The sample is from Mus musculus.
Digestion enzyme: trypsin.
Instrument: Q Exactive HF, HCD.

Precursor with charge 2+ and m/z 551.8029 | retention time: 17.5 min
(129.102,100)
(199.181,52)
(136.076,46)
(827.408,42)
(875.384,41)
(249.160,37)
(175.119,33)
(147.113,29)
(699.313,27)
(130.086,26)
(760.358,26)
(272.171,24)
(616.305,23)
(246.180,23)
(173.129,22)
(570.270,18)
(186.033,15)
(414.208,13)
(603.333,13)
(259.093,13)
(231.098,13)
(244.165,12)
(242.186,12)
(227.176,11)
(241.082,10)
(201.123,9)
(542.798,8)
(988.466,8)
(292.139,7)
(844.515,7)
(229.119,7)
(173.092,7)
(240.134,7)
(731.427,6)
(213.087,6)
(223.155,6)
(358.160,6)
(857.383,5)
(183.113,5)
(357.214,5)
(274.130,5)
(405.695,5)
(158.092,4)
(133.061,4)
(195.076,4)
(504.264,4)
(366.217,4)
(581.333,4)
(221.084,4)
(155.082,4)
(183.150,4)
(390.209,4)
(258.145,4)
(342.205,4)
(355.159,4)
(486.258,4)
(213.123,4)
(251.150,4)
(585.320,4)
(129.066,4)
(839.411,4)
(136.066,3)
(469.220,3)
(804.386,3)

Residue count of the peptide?
9 residues.

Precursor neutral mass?
Neutral mass = 2 × (m/z − 1.00728) = 1101.591 Da.

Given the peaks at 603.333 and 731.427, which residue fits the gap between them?
Measured gap 128.094 versus residue mass 128.095: a match to lysine (K).

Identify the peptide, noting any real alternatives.
  EELKVEEVK: 99%

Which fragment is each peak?
147.113 is y1, 246.180 is y2, 504.264 is y4, 603.333 is y5, 731.427 is y6, 366.217 is y6++, 844.515 is y7, 259.093 is b2, 129.102 is y1-H2O, 130.086 is y1-NH3, 357.214 is y3-H2O, 486.258 is y4-H2O, 585.320 is y5-H2O, 241.082 is b2-H2O, 581.333 is b5-H2O, 839.411 is b7-H2O, 231.098 is a2, 542.798 is precursor-H2O++, 358.160 is internal-VEE

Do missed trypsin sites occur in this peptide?
Yes; the enzyme missed 1, after K4.

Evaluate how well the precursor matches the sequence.
Calculated m/z: 551.8032; error: -0.5 ppm.

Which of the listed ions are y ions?
y1, y2, y4, y5, y6 and y7.

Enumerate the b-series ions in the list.
b2.